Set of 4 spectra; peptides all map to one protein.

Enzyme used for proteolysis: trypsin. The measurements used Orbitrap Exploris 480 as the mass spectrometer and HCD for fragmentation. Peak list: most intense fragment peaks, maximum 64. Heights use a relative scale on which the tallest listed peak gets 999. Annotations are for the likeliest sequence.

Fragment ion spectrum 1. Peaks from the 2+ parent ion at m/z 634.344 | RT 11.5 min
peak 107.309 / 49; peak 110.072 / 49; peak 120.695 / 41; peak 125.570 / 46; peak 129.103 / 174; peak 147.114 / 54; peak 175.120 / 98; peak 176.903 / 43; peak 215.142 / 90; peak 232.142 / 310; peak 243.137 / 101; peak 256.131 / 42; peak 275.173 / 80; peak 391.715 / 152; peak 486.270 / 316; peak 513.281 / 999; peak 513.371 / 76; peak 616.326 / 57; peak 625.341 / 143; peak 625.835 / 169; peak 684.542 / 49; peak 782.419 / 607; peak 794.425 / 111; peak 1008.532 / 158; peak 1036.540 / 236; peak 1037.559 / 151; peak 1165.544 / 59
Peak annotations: 175.120 y1 +R | 232.142 y2 +G | 782.419 y7 | 391.715 y7^2 | 513.281 y9^2 +SR | 243.137 b2 +LE | 486.270 b4 +SR | 794.425 b7 +PPN | 1036.540 b9 +IE | 1008.532 y9-NH3 | 215.142 a2 | 625.341 precursor-H2O^2 | 625.835 precursor-NH3^2
Peptide: LESRPPNIEGR
How sure: 0.99

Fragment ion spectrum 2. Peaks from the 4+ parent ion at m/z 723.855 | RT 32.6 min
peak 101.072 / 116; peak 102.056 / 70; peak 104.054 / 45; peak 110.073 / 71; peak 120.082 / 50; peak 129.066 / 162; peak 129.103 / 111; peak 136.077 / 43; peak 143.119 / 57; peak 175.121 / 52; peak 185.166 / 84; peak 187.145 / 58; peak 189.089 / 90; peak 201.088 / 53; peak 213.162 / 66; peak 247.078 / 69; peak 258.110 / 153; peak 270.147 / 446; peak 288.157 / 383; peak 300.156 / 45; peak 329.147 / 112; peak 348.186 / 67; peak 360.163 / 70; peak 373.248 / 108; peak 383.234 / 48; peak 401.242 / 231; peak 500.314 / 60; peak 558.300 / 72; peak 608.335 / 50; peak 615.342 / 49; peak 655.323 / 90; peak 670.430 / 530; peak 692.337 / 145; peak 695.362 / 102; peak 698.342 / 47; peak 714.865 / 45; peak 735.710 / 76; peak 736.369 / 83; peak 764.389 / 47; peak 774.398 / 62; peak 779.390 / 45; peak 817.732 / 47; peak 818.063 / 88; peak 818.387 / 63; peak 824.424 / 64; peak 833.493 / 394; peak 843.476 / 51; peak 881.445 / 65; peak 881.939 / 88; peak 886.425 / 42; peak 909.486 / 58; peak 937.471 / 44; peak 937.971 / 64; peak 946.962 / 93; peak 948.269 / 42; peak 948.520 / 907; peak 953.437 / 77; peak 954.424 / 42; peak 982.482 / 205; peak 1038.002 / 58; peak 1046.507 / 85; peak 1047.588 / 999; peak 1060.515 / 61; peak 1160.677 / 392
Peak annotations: 175.121 y1 +R | 558.300 y5 | 695.362 y6 +H | 348.186 y6^2 | 909.486 y8 +TL | 824.424 y16^2 | 881.445 y17^2 +N | 946.962 y18^2 +M | 982.482 y19^2 +A | 655.323 y19^3 | 1046.507 y20^2 +Q | 735.710 y21^3 +L | 779.390 y22^3 +M | 817.732 y23^3 +D | 129.066 b2 +GA | 258.110 b3 +E | 329.147 b4 +A | 736.369 y14-H2O^2 | 937.971 y18-H2O^2 | 1038.002 y20-NH3^2 | 101.072 a2 | 300.156 internal-ALD | 360.163 internal-LDM | 102.056 E immonium | 104.054 M immonium | 110.073 H immonium | 818.063 y23^3 iso1 | 881.939 y17^2 iso1
Peptide: GAEALDMLQAMNTGHDGSLATLHANTPR
How sure: 0.99
Probable second peptide in the scan: TSVIVDYPIITAR, 2+, precursor 724.42. Ions: 189.089 b2 | 288.157 b3 | 401.242 b4 | 500.314 b5 | 615.342 b6 | 670.430 y6 | 833.493 y7 | 948.520 y8 | 1047.588 y9 | 1160.677 y10

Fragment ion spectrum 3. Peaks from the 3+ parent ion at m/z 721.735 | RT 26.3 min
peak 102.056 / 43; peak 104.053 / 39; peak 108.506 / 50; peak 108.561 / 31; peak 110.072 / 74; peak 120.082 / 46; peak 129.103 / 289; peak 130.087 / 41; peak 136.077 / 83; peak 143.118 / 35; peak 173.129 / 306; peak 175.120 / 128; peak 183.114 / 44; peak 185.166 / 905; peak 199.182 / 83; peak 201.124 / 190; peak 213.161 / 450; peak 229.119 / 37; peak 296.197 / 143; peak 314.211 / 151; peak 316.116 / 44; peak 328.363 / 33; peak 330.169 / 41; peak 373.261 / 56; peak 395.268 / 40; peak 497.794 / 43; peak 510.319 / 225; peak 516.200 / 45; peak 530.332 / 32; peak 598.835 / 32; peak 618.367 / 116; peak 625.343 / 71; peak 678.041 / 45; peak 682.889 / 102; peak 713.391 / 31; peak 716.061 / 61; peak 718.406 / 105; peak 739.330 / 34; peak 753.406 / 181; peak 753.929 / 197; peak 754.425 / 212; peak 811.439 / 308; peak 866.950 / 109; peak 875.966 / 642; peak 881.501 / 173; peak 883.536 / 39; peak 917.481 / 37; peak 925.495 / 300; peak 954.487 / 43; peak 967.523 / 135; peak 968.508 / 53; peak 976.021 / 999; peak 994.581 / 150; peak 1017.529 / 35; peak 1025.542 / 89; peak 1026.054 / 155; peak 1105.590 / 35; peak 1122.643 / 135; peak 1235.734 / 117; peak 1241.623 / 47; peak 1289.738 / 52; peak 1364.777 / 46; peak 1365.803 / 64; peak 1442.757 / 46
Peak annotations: 175.120 y1 +R | 373.261 y3 +VV | 510.319 y4 +H | 625.343 y5 +D | 753.406 y6 +Q | 881.501 y7 +K | 994.581 y8 +L | 497.794 y8^2 | 1122.643 y9 +Q | 1235.734 y10 +L | 618.367 y10^2 | 1364.777 y11 +E | 682.889 y11^2 | 718.406 y12^2 +A | 753.929 y13^2 +A | 811.439 y14^2 +D | 875.966 y15^2 +E | 925.495 y16^2 +V | 976.021 y17^2 +T | 1025.542 y18^2 +V | 213.161 b2 +IV | 314.211 b3 +T | 866.950 y15-H2O^2 | 967.523 y17-NH3^2 | 296.197 b3-H2O | 395.268 b4-H2O | 185.166 a2 | 716.061 precursor-NH3^3 | 173.129 internal-VT-CO | 183.114 internal-VT-H2O | 201.124 internal-VT | 229.119 internal-VE | 316.116 internal-EDA | 330.169 internal-TVE | 102.056 E immonium | 110.072 H immonium | 754.425 y13^2 iso1
Peptide: IVTVEDAAELQLKQDHVVR
How sure: 0.99

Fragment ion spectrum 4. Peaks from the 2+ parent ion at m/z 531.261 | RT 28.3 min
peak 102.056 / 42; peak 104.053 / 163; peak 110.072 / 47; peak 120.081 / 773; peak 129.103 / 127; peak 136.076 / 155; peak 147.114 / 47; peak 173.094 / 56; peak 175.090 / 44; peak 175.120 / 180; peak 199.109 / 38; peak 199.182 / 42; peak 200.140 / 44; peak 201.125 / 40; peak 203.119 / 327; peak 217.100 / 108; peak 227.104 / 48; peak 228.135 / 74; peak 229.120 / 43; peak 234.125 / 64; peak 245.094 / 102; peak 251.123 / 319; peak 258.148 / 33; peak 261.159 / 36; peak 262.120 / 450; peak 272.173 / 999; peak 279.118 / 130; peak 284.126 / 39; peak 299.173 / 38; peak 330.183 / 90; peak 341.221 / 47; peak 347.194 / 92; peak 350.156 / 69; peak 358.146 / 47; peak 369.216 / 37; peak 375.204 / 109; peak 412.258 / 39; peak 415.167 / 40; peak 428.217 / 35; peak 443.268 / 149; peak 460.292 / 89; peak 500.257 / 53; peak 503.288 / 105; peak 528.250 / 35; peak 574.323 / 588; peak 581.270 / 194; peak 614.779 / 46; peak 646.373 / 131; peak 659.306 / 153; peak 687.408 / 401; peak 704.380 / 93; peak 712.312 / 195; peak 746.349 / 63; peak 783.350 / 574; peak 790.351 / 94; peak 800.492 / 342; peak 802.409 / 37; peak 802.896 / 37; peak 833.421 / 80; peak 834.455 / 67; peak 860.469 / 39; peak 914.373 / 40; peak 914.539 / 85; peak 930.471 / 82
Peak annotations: 175.120 y1 +R | 272.173 y2 +P | 704.380 y6 | 833.421 y7 +E | 930.471 y8 +P | 358.146 b3 +MPE | 415.167 b4 +G | 528.250 b5 +I | 790.351 b7 +FD | 500.257 a5 | 284.126 internal-PEG | 659.306 internal-PEGIFD | 102.056 E immonium | 104.053 M immonium | 120.081 F immonium
Peptide: MPEGIFDPR
How sure: 0.99
Probable second peptide in the scan: FMAMGSFDR, 2+, precursor 531.23. Ions: 279.118 b2 | 350.156 b3 | 581.270 y5 | 712.312 y6 | 783.350 y7

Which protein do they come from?
Pilus assembly protein CpaF (C3Y92_04995, A0A4V0YQK6, Solidesulfovibrio carbinolicus).

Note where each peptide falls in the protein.
IVTVEDAAELQLKQDHVVR (258-276), LESRPPNIEGR (277-287), GAEALDMLQAMNTGHDGSLATLHANTPR (314-341), MPEGIFDPR (444-452).

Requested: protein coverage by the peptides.
A total of 67 of 457 residues (15%).